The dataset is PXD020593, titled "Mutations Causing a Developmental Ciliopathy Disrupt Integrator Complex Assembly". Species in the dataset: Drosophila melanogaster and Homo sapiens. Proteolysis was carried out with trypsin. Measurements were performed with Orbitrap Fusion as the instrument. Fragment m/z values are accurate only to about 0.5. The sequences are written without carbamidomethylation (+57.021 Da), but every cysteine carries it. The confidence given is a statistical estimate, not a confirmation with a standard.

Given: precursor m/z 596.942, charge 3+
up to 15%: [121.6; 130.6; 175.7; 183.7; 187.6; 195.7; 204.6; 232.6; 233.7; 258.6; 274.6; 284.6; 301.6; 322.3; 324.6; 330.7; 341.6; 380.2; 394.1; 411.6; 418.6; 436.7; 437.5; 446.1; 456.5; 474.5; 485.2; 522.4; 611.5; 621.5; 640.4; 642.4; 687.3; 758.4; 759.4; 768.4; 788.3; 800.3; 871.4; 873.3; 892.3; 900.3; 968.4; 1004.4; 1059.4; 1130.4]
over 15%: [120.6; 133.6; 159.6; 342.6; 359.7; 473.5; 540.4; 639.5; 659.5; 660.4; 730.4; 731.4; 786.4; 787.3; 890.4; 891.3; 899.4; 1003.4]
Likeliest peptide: GHESEVFICAWNPSR
Confidence: near certain, 99%
Chemical formula: C78H113N23O24S
Bonds covered: 8 of 14
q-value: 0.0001
Species: Drosophila melanogaster
Observed mass: 1787.804 Da
What each peak is: {"y3": 359.7, "y4": 473.5, "y5": 659.5, "y6": 730.4, "y7": 890.4, "y7²⁺": 446.1, "y8": 1003.4, "b5": 540.4, "b6": 639.5, "b7": 786.4, "b7²⁺": 394.1, "b8": 899.4, "y5-NH3": 642.4, "b5-H2O": 522.4, "b6-H2O": 621.5, "b7-H2O": 768.4, "a6": 611.5, "y4 13C": 474.5, "b6 13C": 640.4, "y5 13C": 660.4, "y6 13C": 731.4, "b7 13C": 787.3, "y7 13C": 891.3, "b8 13C": 900.3, "y8 13C": 1004.4}